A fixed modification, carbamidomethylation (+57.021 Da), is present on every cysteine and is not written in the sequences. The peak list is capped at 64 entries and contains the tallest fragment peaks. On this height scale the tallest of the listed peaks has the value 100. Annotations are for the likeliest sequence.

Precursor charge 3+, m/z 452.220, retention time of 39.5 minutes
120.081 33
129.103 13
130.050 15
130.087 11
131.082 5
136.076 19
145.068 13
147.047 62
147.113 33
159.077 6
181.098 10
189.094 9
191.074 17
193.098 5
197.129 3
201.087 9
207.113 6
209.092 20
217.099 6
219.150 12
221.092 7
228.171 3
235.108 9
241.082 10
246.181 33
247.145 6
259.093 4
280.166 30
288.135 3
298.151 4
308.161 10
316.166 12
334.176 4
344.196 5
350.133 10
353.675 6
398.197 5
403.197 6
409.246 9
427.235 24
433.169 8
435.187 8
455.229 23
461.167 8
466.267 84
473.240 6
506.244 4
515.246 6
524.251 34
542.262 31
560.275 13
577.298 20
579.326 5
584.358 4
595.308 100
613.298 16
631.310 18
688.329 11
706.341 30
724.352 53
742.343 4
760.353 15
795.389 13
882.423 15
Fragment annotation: 147.113 [y1 +K], 246.181 [y2 +V], 409.246 [y3 +Y], 466.267 [y4 +G], 595.308 [y5 +E], 724.352 [y6 +E], 795.389 [y7 +A], 398.197 [y7^2+], 882.423 [y8 +S], 515.246 [y9^2+ +F], 473.240 [b4], 560.275 [b5 +S], 631.310 [b6 +A], 760.353 [b7 +E], 129.103 [y1-H2O], 130.087 [y1-NH3], 228.171 [y2-H2O], 577.298 [y5-H2O], 706.341 [y6-H2O], 353.675 [y6-H2O^2+], 506.244 [y9-H2O^2+], 209.092 [b2-H2O], 308.161 [b3-H2O], 455.229 [b4-H2O], 542.262 [b5-H2O], 742.343 [b7-H2O], 131.082 [int SA-CO], 159.077 [int SA], 193.098 [int GY-CO], 197.129 [int PV], 201.087 [int AE], 207.113 [int FS-CO], 217.099 [int FS-H2O], 219.150 [int VF-CO], 221.092 [int GY], 235.108 [int FS], 241.082 [int EE-H2O], 247.145 [int VF], 259.093 [int EE], 316.166 [int VFS-H2O], 334.176 [int VFS], 344.196 [int PVF], 350.133 [int EGY], 435.187 [int FSAE], 120.081 [Imm-F], 136.076 [Imm-Y]
Potential peptides: {"EPVFSAEEGYVK": 0.90}
Modified residues: none
Chemical formula: C62H91N13O21
Calculated monoisotopic mass: 1353.6452 Da
Bond coverage: 9 of 11
Measured neutral mass: 1353.638 Da

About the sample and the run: Source species: Homo sapiens. Protein cleavage by trypsin. The fragments were produced by HCD.